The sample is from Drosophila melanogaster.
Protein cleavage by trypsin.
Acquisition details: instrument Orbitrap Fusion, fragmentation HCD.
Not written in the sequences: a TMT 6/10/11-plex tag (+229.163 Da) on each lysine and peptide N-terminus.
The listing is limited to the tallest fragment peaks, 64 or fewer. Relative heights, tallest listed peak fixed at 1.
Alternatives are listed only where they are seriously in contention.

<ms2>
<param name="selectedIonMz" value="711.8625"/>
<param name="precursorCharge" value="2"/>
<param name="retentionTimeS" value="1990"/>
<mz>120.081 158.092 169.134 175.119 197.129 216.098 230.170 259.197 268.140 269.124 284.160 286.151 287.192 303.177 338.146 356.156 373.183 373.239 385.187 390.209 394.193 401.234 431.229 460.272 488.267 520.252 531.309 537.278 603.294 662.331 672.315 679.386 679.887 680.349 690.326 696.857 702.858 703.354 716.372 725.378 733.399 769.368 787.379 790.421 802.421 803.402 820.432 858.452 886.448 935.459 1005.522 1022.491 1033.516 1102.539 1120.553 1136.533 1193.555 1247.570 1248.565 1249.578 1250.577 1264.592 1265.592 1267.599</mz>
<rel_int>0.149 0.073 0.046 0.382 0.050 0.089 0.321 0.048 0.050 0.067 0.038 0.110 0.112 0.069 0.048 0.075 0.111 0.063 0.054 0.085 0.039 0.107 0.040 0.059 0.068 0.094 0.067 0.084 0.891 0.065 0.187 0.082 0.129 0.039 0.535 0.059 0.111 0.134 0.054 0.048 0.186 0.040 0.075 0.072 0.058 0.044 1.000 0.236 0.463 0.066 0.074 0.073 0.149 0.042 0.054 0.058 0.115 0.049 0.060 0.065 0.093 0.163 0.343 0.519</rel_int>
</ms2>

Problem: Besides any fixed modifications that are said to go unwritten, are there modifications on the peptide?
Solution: The answer is no.

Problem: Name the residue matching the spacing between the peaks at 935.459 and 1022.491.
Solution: The residue matching the gap of 87.032 is serine (S), residue mass 87.032.

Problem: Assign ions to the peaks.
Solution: y1 at 175.119, y2 at 303.177, y3 at 390.209, y4 at 537.278, y6 at 733.399, y7 at 820.432, y8 at 935.459, y9 at 1022.491, y10 at 1136.533, b1 at 287.192, b2 at 401.234, b3 at 488.267, b4 at 603.294, b5 at 690.326, b6 at 787.379, b7 at 886.448, b8 at 1033.516, b9 at 1120.553, y1-17 at 158.092, y2-17 at 286.151, y3-17 at 373.183, y4-17 at 520.252, y6-17 at 716.372, y7-18 at 802.421, y7-17 at 803.402, b5-18 at 672.315, b6-18 at 769.368, b9-18 at 1102.539, a1 at 259.197, a2 at 373.239, a3 at 460.272, a5 at 662.331, a7 at 858.452, a8 at 1005.522, prec-18^2 at 702.858, prec-17^2 at 703.354, int(PV-28) at 169.134, int(PV) at 197.129, int(SQ) at 216.098, int(SPV) at 284.160, int(SPVF) at 431.229, immonium F at 120.081, cleaved tag at 230.170

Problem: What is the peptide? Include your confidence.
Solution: GNSDSPVFSQR
Certainty: 99%

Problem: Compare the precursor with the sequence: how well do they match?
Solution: Computed m/z 711.8624, giving +0.2 ppm error.

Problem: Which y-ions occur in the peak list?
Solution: y1, y2, y3, y4, y6, y7, y8, y9 and y10.

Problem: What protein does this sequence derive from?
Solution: FI04003p (CG1371-RA, B9EQR0), residues 1034 to 1044 (not unique: other genes encoding it, 2).